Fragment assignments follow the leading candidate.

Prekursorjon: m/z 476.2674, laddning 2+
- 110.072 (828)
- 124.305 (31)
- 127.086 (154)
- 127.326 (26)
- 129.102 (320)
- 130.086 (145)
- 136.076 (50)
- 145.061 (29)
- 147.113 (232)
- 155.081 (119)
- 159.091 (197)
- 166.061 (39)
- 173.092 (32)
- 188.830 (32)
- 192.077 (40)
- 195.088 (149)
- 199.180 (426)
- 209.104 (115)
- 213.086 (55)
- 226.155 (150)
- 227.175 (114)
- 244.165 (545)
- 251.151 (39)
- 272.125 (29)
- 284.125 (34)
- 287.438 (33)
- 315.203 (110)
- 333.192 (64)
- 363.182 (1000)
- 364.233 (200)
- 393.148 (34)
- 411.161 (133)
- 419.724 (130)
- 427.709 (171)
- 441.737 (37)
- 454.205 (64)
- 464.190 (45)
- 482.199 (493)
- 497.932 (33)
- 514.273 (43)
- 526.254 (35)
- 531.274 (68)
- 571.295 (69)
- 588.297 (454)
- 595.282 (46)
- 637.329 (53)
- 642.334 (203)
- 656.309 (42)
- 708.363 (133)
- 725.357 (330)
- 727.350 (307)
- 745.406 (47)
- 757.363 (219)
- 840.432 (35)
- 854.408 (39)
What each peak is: 147.113 y1, 244.165 y2, 315.203 y3, 531.274 y5, 588.297 y6, 725.357 y7, 363.182 y7²⁺, 419.724 y8²⁺, 227.175 b2, 364.233 b3, 637.329 b6, 708.363 b7, 129.102 y1-H2O, 130.086 y1-NH3, 226.155 y2-H2O, 199.180 a2, 145.061 internal-GS, 195.088 internal-HG, 251.151 internal-LH, 411.161 internal-HGSE, 110.072 imm(H)
Rank 1: LLHGSEAPK (prob. 99%)
PTMs: none
Monoisotopic mass: 950.5185 Da
Share of listed intensity explained: 65%
Bond coverage: 7 of 8
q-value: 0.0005
Stretches of unproven order: S5-E6

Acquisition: The digestion used trypsin. The data come from Q Exactive.